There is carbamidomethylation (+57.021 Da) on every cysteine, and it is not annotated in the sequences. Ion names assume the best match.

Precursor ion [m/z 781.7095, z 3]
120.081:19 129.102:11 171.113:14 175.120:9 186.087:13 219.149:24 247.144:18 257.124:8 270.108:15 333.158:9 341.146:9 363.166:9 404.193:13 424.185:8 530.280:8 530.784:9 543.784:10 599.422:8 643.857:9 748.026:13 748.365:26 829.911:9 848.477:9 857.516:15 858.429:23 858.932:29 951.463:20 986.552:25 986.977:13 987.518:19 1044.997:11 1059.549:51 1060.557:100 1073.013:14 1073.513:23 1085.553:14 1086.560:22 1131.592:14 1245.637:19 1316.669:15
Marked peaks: 175.120 [y1 +R]; 599.422 [y5]; 857.516 [y7 +EE]; 986.552 [y8 +E]; 643.857 [y11^2 +GDK]; 829.911 [y15^2]; 858.429 [y16^2 +G]; 951.463 [y17^2 +W]; 986.977 [y18^2 +A]; 1073.013 [y20^2 +GD]; 748.026 [y21^3 +P]; 424.185 [b5-H2O]; 171.113 [a2]; 186.087 [int GGA]; 270.108 [int PGD]; 341.146 [int PGDA]; 748.365 [y21^3 isotope]; 858.932 [y16^2 isotope]; 1073.513 [y20^2 isotope]
ID: TPGDAWGGAEDGDKEEEVVIIR
Posterior probability: 0.90
Formula: C100H155N27O38 | Monoisotopic mass: 2342.1026 Da | Precursor mass error: +1.7 ppm | Share of listed intensity explained: 42% | Backbone bonds with an ion: 11 of 21 | Protein's organism: Toxoplasma gondii | Measured neutral mass: 2342.107 Da | Order not shown by the fragments: G3-D4, G8-D11, G12-K14, V18-I21

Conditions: The analysed material came from Toxoplasma gondii ME49. Conditions of this sample: strain: ME49; extract: in-gel tryptic digest. The protease used was trypsin. Measured on Orbitrap Eclipse.